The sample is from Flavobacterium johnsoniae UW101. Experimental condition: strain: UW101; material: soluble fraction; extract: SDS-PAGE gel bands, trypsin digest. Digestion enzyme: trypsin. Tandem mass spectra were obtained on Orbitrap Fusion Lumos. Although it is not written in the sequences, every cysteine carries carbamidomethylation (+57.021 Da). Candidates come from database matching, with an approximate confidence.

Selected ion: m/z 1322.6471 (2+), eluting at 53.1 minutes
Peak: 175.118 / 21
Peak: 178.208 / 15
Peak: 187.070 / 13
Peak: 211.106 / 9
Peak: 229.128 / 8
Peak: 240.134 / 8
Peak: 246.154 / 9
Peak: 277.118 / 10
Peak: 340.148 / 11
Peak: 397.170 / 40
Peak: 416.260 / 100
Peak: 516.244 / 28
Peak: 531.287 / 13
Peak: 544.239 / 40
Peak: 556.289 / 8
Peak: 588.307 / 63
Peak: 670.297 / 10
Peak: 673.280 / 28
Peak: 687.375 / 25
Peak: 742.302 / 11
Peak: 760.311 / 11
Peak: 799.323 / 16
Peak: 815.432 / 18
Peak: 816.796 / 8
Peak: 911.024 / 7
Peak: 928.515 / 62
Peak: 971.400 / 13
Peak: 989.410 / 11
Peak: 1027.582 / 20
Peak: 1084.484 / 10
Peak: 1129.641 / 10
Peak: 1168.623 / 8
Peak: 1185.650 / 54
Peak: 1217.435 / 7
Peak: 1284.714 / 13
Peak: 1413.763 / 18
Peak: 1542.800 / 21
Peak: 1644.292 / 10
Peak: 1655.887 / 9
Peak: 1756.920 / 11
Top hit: [Gln->pyro-Glu]-QVEGFESGATLEEVGTVLQVGDGIAR
Match probability: 99%
Alternative assignments: none close
PTMs: cyclisation to pyroglutamate on the N-terminus
Chemical formula: C114H182N30O42
Calculated mass: 2643.3028 Da
Cleavages seen: 21 of 25
From protein: ATP synthase subunit alpha (atpA, A5FL34)
Species: Flavobacterium johnsoniae
Residues whose order the peaks leave open: Q1-V2, G8-A9, G15-T16, G23-I24
Peak assignments: y1 (175.118), internal EG (187.070), b2 (211.106), y2-NH3 (229.128), y2 (246.154), internal FE (277.118), b3 (340.148), b4 (397.170), y4 (416.260), a5 (516.244), y5 (531.287), b5 (544.239), y6 (588.307), b6 (673.280), y7 (687.375), b7-H2O (742.302), b7 (760.311), b8-H2O (799.323), y8 (815.432), y9 (928.515), b10-H2O (971.400), b10 (989.410), y10 (1027.582), b11-H2O (1084.484), y12-NH3 (1168.623), y12 (1185.650), y13 (1284.714), y14 (1413.763), y15 (1542.800), y16 (1655.887), y17 (1756.920)